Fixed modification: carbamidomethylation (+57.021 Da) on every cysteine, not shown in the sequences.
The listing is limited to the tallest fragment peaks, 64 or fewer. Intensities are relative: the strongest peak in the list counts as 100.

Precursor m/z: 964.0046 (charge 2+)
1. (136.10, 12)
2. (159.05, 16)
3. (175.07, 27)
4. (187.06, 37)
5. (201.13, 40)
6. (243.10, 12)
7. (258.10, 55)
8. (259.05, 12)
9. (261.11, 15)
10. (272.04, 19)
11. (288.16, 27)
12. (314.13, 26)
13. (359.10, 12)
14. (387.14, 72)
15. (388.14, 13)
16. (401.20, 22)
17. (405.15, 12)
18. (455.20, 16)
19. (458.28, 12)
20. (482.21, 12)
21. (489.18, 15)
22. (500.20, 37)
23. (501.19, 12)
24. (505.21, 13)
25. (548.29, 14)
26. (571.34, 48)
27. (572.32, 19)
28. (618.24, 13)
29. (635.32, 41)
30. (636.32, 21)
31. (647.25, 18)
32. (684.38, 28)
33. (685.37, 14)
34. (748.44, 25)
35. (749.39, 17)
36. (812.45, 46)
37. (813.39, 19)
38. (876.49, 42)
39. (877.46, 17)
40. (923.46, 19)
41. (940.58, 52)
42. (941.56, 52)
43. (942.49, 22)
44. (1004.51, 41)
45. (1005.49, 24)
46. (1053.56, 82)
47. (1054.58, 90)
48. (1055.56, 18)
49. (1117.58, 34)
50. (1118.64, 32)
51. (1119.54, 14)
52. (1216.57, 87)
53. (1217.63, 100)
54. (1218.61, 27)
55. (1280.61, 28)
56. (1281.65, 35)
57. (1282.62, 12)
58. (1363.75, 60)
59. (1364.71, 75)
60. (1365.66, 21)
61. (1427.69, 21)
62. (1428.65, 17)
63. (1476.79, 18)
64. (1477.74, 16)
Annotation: 136.10 = imm(Y); 159.05 = a2; 175.07 = y1; 187.06 = b2; 258.10 = b3; 288.16 = y2; 359.10 = a4; 387.14 = b4; 388.14 = b4 iso1; 401.20 = y3; 482.21 = b5-H2O; 500.20 = b5; 501.19 = b5 iso1; 548.29 = y4; 618.24 = y5-NH3; 635.32 = y5; 636.32 = y5 iso1; 647.25 = b6; 748.44 = y6; 876.49 = y7; 877.46 = y7 iso1; 923.46 = b8; 1004.51 = y8; 1005.49 = y8 iso1; 1117.58 = y9; 1280.61 = y10; 1427.69 = y11; 1428.65 = y11 iso1
Best hit: DAAELFYLQQISM(+15.99)ILR
Match confidence: confident, 99%
Could also be: none found
Elemental formula: C87H139N21O26S
Monoisotopic mass: 1925.9921 Da
Precursor mass error: +1.3 ppm
Matched intensity: 38%
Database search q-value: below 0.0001
Precursor neutral mass: 1925.995 Da

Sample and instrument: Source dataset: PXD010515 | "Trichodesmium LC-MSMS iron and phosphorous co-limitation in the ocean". Organism of origin: Trichodesmium erythraeum IMS101. The sample: strain: IMS101. Peptides were generated by digestion with trypsin. The peptides were measured on Orbitrap Fusion. Fragments were measured at unit resolution, so match them within 0.5 m/z.